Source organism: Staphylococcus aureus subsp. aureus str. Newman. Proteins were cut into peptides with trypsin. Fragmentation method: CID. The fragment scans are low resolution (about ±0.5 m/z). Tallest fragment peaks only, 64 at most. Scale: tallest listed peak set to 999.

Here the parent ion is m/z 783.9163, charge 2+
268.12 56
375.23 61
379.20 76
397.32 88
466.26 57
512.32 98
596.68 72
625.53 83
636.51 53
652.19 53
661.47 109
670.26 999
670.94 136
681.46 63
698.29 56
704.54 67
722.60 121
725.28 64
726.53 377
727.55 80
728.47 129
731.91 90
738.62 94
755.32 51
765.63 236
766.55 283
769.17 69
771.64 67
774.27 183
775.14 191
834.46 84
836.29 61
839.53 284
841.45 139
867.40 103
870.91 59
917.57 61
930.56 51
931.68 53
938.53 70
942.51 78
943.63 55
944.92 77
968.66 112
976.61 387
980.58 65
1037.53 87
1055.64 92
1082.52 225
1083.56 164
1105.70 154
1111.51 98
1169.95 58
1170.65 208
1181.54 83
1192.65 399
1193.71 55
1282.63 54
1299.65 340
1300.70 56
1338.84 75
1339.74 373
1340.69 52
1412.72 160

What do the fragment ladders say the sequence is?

The precursor appears at m/z 783.9163 with charge 2+; its neutral mass is 1565.818 Da.

y ions in order from the C-terminus, measured from water plus a proton (19.018):
y? 268.12: +249.10 = a gap, left open
y? 397.32: +129.20 = E
y? 512.32: +115.00 = D
y? 625.53: +113.21 = L/I
y? 726.53: +101.00 = T
y? 839.53: +113.00 = L/I
y? 976.61: +137.08 = H
y? 1105.70: +129.09 = E
y? 1192.65: +86.95 = S
y? 1339.74: +147.09 = F
Intact peptide (MH+) less the final y ion: 227.09 = tentatively A + R, or K/Q + V, or L/I + N, order unknown

The b series is read from the N-terminus and starts from a proton (1.007):
b? 375.23: +374.22 = a gap, left open
b? 728.47: +353.24 = a gap, left open
b? 841.45: +112.98 = L/I
b? 942.51: +101.06 = T
b? 1055.64: +113.13 = L/I
b? 1170.65: +115.01 = D
b? 1299.65: +129.00 = E
b? 1412.72: +113.07 = L/I
From the end of the b ladder to the whole peptide (MH+, less water): 136.09 = a gap, left open

Sequence with mass gaps: <gap 227.09>FSEHLTLDEL<gap 136.09>. L = Leu or Ile.

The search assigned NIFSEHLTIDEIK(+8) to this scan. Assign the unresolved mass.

227.09 Da is NI, whose residues add up to 227.127.
136.09 Da is K(+8), whose residues add up to 136.109.
The peptide's calculated mass is 1565.818 Da.

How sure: confident
Interpreted peaks: y2 at 268.12; y3 at 397.32; y4 at 512.32; y5 at 625.53; y6 at 726.53; y7 at 839.53; y8 at 976.61; y9 at 1105.70; y10 at 1192.65; y11 at 1339.74; y11++ at 670.26; b3 at 375.23; b6 at 728.47; b7 at 841.45; b8 at 942.51; b9 at 1055.64; b10 at 1170.65; b11 at 1299.65; b12 at 1412.72; y3-H2O at 379.20; y11-H2O++ at 661.47; b9-H2O at 1037.53; b11-NH3 at 1282.63; precursor-H2O++ at 775.14; y6 isotope at 727.55; b8 isotope at 943.63; y10 isotope at 1193.71; b11 isotope at 1300.70; y11 isotope at 1340.69